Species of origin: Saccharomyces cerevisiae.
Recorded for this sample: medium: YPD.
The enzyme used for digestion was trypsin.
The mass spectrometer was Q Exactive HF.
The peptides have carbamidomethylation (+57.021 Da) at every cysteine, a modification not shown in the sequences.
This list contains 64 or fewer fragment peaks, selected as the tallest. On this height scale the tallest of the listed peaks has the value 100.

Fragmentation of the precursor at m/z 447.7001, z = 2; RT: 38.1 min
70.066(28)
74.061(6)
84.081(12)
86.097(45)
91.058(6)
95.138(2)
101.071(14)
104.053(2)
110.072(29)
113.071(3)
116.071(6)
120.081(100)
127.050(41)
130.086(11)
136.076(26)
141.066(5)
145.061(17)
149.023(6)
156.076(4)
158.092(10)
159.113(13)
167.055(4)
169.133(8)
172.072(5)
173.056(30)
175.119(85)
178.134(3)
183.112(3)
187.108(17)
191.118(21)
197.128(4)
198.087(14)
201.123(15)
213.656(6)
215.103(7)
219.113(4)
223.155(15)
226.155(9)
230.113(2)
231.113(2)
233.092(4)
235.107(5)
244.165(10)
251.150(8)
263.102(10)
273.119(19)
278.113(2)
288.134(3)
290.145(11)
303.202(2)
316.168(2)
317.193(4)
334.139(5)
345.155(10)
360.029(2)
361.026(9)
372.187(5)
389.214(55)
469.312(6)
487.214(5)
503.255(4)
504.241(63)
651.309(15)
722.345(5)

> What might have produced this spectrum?
* GDAFDVDR (near certain)

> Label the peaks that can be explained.
175.119 -> y(1), 290.145 -> y(2), 389.214 -> y(3), 504.241 -> y(4), 651.309 -> y(5), 722.345 -> y(6), 173.056 -> b(2), 158.092 -> y(1)-NH3, 273.119 -> y(2)-NH3, 372.187 -> y(3)-NH3, 487.214 -> y(4)-NH3, 145.061 -> a(2), 187.108 -> int(DV-CO), 191.118 -> int(AF-CO), 215.103 -> int(DV), 219.113 -> int(AF), 235.107 -> int(FD-CO), 263.102 -> int(FD), 334.139 -> int(DAF), 120.081 -> immonium F

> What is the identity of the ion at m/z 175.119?
The peak at m/z 175.119 belongs to y(1), i.e. the last residue (R), charge 1+.

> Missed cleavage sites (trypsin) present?
There are none.

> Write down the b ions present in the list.
b2.

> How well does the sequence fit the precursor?
Theoretical m/z = 447.7012, thus error = -2.5 ppm.